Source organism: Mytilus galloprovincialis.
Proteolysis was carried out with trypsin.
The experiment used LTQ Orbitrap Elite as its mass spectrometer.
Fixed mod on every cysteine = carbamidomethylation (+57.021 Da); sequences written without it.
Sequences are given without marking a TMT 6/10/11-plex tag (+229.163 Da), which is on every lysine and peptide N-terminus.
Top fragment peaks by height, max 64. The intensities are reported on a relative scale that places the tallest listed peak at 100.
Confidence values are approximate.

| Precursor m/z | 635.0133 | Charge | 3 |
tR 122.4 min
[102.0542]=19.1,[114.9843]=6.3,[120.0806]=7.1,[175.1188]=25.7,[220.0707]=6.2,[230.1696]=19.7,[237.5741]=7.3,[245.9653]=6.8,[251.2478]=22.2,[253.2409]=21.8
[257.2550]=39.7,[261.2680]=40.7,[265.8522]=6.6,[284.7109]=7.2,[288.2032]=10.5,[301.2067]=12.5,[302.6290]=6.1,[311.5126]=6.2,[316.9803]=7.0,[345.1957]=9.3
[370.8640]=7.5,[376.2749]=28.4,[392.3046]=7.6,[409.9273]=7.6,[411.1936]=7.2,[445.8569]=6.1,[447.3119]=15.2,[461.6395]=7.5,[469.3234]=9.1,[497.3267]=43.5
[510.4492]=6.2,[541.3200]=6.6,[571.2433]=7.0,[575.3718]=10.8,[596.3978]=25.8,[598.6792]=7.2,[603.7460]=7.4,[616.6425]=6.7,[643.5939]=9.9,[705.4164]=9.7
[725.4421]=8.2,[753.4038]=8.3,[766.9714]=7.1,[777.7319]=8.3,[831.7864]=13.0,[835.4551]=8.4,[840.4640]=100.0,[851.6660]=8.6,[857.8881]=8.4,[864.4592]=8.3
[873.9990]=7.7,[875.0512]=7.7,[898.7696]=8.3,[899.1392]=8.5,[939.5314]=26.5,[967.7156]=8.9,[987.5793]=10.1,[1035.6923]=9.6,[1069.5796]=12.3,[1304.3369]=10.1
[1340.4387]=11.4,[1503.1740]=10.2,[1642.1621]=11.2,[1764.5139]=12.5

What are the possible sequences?
APVVEDVEMEQAK [0.99]

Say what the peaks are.
102.0542 imm(E); 230.1696 intact tag; 301.2067 b1; 376.2749 y1; 447.3119 y2; 497.3267 b3; 575.3718 y3; 596.3978 b4; 725.4421 b5; 835.4551 y5; 840.4640 b6; 939.5314 b7

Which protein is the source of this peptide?
Small heat shock protein 24.1 (G3GAE5), residues 234 to 246 (shared; other genes: 1).

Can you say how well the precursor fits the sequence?
The m/z should be 635.0131 in theory, so the error is +0.3 ppm.